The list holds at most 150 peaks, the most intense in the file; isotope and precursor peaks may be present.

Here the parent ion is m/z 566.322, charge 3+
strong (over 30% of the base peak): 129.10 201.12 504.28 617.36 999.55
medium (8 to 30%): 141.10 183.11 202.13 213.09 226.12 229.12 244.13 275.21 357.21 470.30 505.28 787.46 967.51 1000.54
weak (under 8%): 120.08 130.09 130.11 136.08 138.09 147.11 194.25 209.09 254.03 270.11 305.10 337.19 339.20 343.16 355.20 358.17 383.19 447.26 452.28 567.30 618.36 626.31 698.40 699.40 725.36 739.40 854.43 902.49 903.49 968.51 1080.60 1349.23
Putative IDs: {"DLLDKIPDGLIGGDKK": "99%"}
PTMs: none
Elemental formula: C75H129N19O25
Calculated mass: 1695.9407 Da
Explained intensity: 81%
Source protein: Uncharacterized protein (SMACR_02856, A0A8S8ZPR3)
Position in protein: 317-332
Observed mass: 1695.944 Da
Stretches of unproven order: D1-L2, L3-I6, G13-D14
Marked peaks: y1-H2O at 129.10 | y1-NH3 at 130.09 | y1-H2O isotope at 130.11 | y1 at 147.11 | a2 at 201.12 | a2 isotope at 202.13 | internal-PD at 213.09 | b2 at 229.12 | y5-NH3++ at 244.13 | internal-PDG at 270.11 | y2 at 275.21 | internal-IGGD at 343.16 | y7-NH3++ at 357.21 | internal-GGDK at 358.17 | internal-IPDG at 383.19 | y4 at 447.26 | internal-LLDK at 470.30 | y5 at 504.28 | y5 isotope at 505.28 | y6 at 617.36 | y6 isotope at 618.36 | b6 at 698.40 | b6 isotope at 699.40 | y8 at 787.46 | y9 at 902.49 | b9 at 967.51 | b9 isotope at 968.51 | y10 at 999.55 | b10 at 1080.60

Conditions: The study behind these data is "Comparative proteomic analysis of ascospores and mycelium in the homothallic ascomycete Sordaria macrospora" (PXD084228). Species of origin: Sordaria macrospora. Sample conditions: genotype: wild type; medium: SWG medium. Digestion protease: trypsin. Spectra were acquired by HCD fragmentation; the instrument was Q Exactive HF.